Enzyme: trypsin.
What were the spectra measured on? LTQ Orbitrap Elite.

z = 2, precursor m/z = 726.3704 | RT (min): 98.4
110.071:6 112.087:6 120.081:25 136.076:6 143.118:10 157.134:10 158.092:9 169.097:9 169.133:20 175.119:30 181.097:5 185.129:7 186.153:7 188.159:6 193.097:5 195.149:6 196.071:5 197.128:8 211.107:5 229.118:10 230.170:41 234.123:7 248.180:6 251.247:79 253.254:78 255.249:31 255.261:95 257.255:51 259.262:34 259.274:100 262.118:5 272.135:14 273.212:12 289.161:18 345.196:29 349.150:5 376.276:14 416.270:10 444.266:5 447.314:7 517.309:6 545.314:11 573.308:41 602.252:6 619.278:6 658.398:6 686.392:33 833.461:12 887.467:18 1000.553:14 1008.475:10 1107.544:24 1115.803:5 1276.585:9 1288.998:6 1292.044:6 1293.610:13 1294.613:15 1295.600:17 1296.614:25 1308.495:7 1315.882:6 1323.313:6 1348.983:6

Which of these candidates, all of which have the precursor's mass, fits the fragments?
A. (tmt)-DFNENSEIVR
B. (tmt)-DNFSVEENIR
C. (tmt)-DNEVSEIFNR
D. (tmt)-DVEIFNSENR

Select D ((tmt)-DVEIFNSENR). Number of matched b and y ions: 3 for A, 3 for B, 4 for C and 10 for D.

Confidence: 99%
Peak assignments: 230.170 (whole tag), 573.308 (b3), 686.392 (b4), 175.119 (y1), 345.196 (b1), 120.081 (imm. F), 1107.544 (y9), 289.161 (y2), 272.135 (y2-NH3), 833.461 (b5), 545.314 (a3), 416.270 (a2), 1008.475 (y8), 158.092 (y1-NH3), 602.252 (y5-NH3), 112.087 (imm. R-NH3), 658.398 (a4), 619.278 (y5), 444.266 (b2), 349.150 (int FNS)